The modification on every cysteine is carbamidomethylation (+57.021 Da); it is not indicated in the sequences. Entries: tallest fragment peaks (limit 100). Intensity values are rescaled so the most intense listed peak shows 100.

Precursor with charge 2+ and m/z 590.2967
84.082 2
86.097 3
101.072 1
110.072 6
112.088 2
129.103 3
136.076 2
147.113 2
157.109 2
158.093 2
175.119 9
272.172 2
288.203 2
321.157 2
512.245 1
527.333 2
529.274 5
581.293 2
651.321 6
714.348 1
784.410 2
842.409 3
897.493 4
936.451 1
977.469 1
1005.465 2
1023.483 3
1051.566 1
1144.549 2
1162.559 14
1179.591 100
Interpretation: RSLGDNAQYR
P(correct): 0.99
Modified residues: none
Formula: C48H78N18O17
Monoisotopic mass: 1178.5792 Da
Precursor error: -0.3 ppm
Intensity explained: 78%
Bond coverage: 6 of 9
Precursor neutral mass: 1178.579 Da
Annotation: precursor = 1179.591, y1 = 175.119, y5 = 651.321, b5 = 529.274, y9 = 1023.483, b8 = 842.409, L/I immonium = 86.097, R-NH3 immonium = 112.088, Y immonium = 136.076, y1-H2O = 157.109, y1-NH3 = 158.093, y2-NH3 = 321.157, precursor-H2O²⁺ = 581.293, b9 = 1005.465, Q immonium = 101.072, b7 = 714.348, y8 = 936.451, y9²⁺ = 512.245

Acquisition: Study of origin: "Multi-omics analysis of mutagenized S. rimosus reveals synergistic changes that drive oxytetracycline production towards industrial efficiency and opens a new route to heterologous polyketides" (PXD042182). Species sampled: Streptomyces rimosus subsp. rimosus. Recorded for this sample: material: cells. Digestion enzyme: trypsin. Acquisition instrument: Q Exactive HF. Fragment m/z values are singly charged equivalents where a charge could be assigned, and as recorded otherwise.